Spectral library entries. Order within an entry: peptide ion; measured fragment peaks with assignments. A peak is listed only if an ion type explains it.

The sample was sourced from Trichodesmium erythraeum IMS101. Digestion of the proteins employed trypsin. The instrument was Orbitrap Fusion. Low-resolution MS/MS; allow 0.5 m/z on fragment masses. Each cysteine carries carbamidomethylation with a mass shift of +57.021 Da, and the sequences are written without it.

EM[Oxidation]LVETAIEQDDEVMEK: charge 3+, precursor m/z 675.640
129.12 0.25 "y1-18"
147.06 0.32 "y1"
258.13 0.31 "y2-18"
276.09 0.33 "y2"
277.08 0.39 "b2"
362.17 0.32 "a3"
407.15 0.81 "y3"
489.12 0.33 "b4"
506.16 0.28 "y4"
618.22 0.29 "b5 or y10^2+"
635.26 0.31 "y5"
750.24 0.38 "y6"
790.27 0.36 "b7"
865.23 0.57 "y7"
866.28 0.39 "y7 isotope"
976.27 0.32 "y8-17"
993.34 0.48 "y8"
994.32 0.28 "y8 isotope"
1104.34 0.26 "y9-18"
1122.45 1.00 "y9"
1123.39 0.52 "y9 isotope"
Estimated confidence: firm